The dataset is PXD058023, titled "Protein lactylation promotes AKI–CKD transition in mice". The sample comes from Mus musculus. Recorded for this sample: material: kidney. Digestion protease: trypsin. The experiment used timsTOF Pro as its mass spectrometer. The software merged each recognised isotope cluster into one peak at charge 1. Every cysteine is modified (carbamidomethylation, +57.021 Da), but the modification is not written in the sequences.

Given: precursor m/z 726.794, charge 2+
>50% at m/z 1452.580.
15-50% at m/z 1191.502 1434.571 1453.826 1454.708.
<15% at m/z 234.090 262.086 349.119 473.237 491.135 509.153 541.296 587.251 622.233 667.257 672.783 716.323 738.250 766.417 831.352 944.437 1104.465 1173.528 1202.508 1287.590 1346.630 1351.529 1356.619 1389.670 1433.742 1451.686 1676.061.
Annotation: 473.237 is y3; 716.323 is y5; 831.352 is y6; 944.437 is y7; 1104.465 is y8; 1191.502 is y9; 1351.529 is y10; 262.086 is b2; 349.119 is b3; 509.153 is b4; 622.233 is b5; 587.251 is y9-H2O 2+; 667.257 is y10-H2O 2+; 491.135 is b4-H2O; 234.090 is a2; 1452.580 is precursor
Ranking: {"TCSCLDENYYK": "99%"}
Bonds covered: 7 of 10 | Source protein: Homogentisate 1,2-dioxygenase (Hgd, O09173) | Protein positions: 415-425 | Taxon: Mus musculus